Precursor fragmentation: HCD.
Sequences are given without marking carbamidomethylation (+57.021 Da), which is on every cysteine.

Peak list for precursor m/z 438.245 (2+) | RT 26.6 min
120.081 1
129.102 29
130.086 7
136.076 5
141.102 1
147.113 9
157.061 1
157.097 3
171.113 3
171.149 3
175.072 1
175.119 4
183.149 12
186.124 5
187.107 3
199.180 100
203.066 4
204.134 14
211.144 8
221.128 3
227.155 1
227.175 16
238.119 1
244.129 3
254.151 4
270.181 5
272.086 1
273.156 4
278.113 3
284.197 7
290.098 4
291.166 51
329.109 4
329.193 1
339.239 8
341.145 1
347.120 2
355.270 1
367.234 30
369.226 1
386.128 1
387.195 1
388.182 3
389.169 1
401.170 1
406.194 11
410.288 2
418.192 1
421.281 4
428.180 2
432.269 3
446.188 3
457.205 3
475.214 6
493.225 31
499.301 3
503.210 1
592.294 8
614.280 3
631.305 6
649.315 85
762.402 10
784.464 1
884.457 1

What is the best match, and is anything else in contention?
LLGVSDSGK
Conf.: 0.99

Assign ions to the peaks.
y1-H2O (129.10), y1-NH3 (130.09), y1 (147.11), internal GV (157.10), internal LG (171.11), internal SD-CO (175.07), y2-H2O (186.12), y2-NH3 (187.11), a2 (199.18), internal SD (203.07), y2 (204.13), b2 (227.18), internal GVS (244.13), internal LGV (270.18), internal SDS-H2O (272.09), y3-H2O (273.16), b3 (284.20), internal SDS (290.10), y3 (291.17), internal SDSG (347.12), y4-H2O (388.18), y4-NH3 (389.17), y4 (406.19), y5-H2O (475.21), y5 (493.23), y6 (592.29), y7-H2O (631.31), y7 (649.32), y8 (762.40)

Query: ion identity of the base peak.
The peak at m/z 199.180 is the ion a2, which here means the first 2 residues (LL), charge 1+, minus CO.

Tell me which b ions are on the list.
b2 and b3.

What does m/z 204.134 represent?
The peak at m/z 204.134 is y2: the last 2 residues (GK), charge 1+.